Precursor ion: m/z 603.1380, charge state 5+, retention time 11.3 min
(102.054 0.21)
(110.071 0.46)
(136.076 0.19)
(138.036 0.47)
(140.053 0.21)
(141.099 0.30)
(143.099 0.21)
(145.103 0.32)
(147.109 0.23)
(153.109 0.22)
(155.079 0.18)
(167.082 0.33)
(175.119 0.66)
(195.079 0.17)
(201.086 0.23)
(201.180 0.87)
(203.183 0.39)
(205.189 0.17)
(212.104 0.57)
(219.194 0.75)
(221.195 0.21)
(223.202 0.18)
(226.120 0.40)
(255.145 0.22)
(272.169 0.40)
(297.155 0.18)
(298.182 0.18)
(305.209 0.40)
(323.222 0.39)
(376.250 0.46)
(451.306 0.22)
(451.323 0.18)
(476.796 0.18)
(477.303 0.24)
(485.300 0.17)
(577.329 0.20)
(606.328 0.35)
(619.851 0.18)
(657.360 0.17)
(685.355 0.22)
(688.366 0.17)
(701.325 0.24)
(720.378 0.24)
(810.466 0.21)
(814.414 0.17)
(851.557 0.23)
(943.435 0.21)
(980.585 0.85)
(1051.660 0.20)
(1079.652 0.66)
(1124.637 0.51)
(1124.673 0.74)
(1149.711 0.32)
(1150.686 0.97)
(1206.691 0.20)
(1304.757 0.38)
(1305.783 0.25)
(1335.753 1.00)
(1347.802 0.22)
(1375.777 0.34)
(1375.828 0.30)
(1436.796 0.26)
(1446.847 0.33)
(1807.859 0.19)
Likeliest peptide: (itraq8)-K(itraq8)NEVAPGAAETPNPSLAVATPGRR
Confidence: 0.99
Formula: C116[13C]14H219N39[15N]2O40
Share of listed intensity explained: 35%
Bonds covered: 13 of 23
Protein: H15 domain-containing protein (Ahy_B05g075290, A0A444Z0V8)
Location: 210-233
Species: Arachis hypogaea
Identified fragments: 175.119 y1, 485.300 y4, 1124.637 y11, 619.851 y12^2, 1335.753 y13, 1436.796 y14, 851.557 b2, 980.585 b3, 1079.652 b4, 1150.686 b5, 1304.757 b7, 1375.828 b8, 1446.847 b9, 810.466 y8-NH3, 226.120 internal-APG, 297.155 internal-APGA, 102.054 E immonium

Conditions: The sample under study is from Arachis hypogaea. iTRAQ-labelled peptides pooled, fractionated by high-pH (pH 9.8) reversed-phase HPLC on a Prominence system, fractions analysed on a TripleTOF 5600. Sample conditions: run type: fraction series; material: shell; extract: high-pH reversed-phase peptide fraction; itraq channels: mixed treatment conditions. Digestion was done with trypsin. MS used: TripleTOF 5600.